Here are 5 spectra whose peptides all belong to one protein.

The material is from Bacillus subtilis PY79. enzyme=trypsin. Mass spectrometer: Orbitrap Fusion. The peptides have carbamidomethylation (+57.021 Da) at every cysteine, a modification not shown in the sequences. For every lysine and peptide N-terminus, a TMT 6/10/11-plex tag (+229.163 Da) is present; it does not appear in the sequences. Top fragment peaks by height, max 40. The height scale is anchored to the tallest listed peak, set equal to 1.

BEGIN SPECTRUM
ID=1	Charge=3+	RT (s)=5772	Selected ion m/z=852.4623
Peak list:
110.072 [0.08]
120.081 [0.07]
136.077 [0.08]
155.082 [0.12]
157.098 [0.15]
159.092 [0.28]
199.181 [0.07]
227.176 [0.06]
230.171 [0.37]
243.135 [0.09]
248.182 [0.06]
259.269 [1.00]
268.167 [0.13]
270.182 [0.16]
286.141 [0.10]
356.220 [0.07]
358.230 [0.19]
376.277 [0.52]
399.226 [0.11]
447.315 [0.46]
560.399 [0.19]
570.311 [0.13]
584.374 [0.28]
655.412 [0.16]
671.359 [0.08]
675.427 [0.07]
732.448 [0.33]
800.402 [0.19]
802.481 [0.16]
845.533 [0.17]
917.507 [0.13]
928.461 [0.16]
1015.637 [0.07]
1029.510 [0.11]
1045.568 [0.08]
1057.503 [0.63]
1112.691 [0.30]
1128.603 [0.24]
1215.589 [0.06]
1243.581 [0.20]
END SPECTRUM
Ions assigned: y1 (376.277); y2 (447.315); y3 (560.399); y4 (675.427); y5 (732.448); y6 (845.533); y8 (1015.637); y9 (1112.691); b1 (358.230); b3 (570.311); b4 (671.359); b5 (800.402); b6 (928.461); b7 (1057.503); b8 (1243.581); a7 (1029.510); a8 (1215.589); internal PG (155.082); internal LL-CO (199.181); internal LL (227.176); internal PGL (268.167); internal LGD (286.141); internal LLGD (399.226); imm. W (159.092); whole tag (230.171)
Putative peptide: QPDTEQEWVTPGLLGDLAK
Confidence: 99%

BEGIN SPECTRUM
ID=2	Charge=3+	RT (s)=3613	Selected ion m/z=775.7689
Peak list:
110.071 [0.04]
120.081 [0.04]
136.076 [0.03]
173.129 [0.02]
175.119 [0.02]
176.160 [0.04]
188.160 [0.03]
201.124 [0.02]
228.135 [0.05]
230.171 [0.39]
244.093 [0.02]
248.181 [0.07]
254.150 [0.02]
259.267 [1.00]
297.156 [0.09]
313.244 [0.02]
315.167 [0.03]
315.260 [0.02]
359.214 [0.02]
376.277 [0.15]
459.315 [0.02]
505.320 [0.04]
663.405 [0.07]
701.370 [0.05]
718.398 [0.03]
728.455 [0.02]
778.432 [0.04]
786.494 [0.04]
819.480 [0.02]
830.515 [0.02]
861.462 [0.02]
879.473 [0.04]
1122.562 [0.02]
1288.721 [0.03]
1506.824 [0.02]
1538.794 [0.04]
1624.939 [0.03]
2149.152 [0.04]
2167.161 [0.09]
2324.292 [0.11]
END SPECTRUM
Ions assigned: y1 (376.277); y2 (505.320); y5 (819.480); y10 (1624.939); b1 (359.214); b4 (701.370); b7 (1288.721); b8++ (718.398); b9 (1506.824); b11++ (861.462); imm. F (120.081); whole tag (230.171)
Putative peptide: ENLDKETFASQVEK
Confidence: 99%

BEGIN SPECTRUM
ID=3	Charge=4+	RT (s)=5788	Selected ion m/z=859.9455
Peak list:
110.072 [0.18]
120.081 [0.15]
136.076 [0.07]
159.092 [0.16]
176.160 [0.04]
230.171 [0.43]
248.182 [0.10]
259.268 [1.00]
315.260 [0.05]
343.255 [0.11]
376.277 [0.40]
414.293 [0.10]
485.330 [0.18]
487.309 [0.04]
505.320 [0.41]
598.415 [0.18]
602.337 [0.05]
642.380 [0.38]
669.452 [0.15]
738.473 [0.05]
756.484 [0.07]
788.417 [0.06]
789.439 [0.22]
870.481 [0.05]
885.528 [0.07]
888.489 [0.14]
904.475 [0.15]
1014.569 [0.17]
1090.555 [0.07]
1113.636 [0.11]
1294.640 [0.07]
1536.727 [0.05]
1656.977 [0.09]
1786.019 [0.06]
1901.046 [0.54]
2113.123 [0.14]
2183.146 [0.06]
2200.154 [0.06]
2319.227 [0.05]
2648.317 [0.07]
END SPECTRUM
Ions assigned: y1 (376.277); y2 (505.320); y3 (642.380); y5 (904.475); y6 (1090.555); y10 (1536.727); b1 (343.255); b2 (414.293); b3 (485.330); b4 (598.415); b5 (669.452); b6 (756.484); b7 (885.528); b8 (1014.569); b9 (1113.636); b11 (1656.977); b12 (1786.019); b13 (1901.046); b15 (2113.123); b16 (2200.154); b19 (2648.317); y2-H2O (487.309); b6-H2O (738.473); b16-NH3 (2183.146); a1 (315.260); internal KED (602.337); internal WKED (788.417); imm. H (110.072); imm. F (120.081); imm. W (159.092); whole tag (230.171)
Putative peptide: LAALASEEVWKEDPDSFWDFHEK
Confidence: 99%

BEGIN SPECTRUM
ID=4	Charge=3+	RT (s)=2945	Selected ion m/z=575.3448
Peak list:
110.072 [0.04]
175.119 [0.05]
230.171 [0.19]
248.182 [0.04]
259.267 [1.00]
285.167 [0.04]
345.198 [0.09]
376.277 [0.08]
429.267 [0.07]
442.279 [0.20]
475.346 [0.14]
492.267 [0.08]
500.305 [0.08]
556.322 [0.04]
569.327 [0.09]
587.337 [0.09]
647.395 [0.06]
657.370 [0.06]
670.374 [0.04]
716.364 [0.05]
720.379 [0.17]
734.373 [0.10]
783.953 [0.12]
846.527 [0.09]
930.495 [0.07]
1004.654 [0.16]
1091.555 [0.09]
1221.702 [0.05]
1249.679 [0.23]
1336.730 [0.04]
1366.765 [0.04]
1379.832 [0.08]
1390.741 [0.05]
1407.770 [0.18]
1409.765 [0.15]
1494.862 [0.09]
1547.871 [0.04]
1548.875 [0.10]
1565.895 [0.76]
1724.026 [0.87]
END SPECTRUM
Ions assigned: y1 (376.277); y2 (475.346); y4 (647.395); y5 (1004.654); y8 (1379.832); b1 (345.198); b2 (492.267); b4 (720.379); b7 (1249.679); b3-H2O (587.337); p (1724.026); whole tag (230.171)
Putative peptide: DFIDKGDVK
Confidence: 99%

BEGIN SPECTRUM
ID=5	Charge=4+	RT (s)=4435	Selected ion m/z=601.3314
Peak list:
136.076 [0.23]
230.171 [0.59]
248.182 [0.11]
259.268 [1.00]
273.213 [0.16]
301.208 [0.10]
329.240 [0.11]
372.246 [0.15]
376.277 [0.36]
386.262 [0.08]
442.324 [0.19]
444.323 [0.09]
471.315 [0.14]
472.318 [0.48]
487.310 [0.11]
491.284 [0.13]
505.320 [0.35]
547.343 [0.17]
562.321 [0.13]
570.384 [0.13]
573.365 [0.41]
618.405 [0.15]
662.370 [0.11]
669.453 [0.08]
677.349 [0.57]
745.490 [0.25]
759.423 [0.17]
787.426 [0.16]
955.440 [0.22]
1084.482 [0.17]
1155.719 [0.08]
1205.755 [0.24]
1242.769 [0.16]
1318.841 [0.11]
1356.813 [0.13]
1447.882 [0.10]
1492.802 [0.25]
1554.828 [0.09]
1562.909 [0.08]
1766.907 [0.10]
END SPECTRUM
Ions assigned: y1 (376.277); y2 (505.320); y3 (618.405); y6 (1205.755); y7 (1318.841); y8 (1447.882); y9 (1562.909); b2 (491.284); b3 (562.321); b4 (677.349); b6 (955.440); b7 (1084.482); b9 (1554.828); y2-H2O (487.310); b11-H2O (1766.907); imm. Y (136.076); whole tag (230.171)
Putative peptide: NFADYDEIKETIEK
Confidence: 99%

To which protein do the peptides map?
Disulfide bond formation protein D (bdbD, O32218).

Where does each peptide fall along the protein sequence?
DFIDKGDVK (86-94), LAALASEEVWKEDPDSFWDFHEK (109-131), QPDTEQEWVTPGLLGDLAK (136-154), ENLDKETFASQVEK (166-179), NFADYDEIKETIEK (204-217).

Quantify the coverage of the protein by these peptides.
Coverage by residue: 79 of 222 (36%).